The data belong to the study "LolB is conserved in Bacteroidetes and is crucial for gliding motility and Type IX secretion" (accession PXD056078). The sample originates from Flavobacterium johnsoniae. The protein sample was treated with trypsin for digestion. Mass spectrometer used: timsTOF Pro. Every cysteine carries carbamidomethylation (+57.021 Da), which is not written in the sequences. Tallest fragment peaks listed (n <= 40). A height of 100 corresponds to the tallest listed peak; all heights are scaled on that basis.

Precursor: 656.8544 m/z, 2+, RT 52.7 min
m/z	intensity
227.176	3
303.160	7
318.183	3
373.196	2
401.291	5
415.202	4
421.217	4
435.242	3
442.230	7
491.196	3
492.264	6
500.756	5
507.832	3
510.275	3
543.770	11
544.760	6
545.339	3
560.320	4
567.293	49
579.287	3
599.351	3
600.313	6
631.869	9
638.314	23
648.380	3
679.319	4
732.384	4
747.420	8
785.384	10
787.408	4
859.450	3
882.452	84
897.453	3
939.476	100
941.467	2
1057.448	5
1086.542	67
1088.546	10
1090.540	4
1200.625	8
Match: LLFGPFAGFSTR
Match probability: 99%
Molecular formula: C64H93N15O15; Theoretical neutral mass: 1311.6976 Da; Source protein: Probable malate:quinone oxidoreductase (mqo, A5FGX2); Organism: Flavobacterium johnsoniae; Cleavage: one end was not made by the enzyme
Peak labels:
227.176	3	b2
303.160	7	unassigned
318.183	3	internal-LFG
373.196	2	unassigned
401.291	5	unassigned
415.202	4	unassigned
421.217	4	unassigned
435.242	3	unassigned
442.230	7	unassigned
491.196	3	unassigned
492.264	6	y4-18
500.756	5	unassigned
507.832	3	unassigned
510.275	3	y4
543.770	11	y10^2
544.760	6	unassigned
545.339	3	unassigned
560.320	4	unassigned
567.293	49	y5
579.287	3	unassigned
599.351	3	unassigned
600.313	6	y11^2
631.869	9	unassigned
638.314	23	y6
648.380	3	unassigned
679.319	4	unassigned
732.384	4	unassigned
747.420	8	unassigned
785.384	10	y7
787.408	4	unassigned
859.450	3	unassigned
882.452	84	y8
897.453	3	unassigned
939.476	100	y9
941.467	2	unassigned
1057.448	5	unassigned
1086.542	67	y10
1088.546	10	unassigned
1090.540	4	unassigned
1200.625	8	unassigned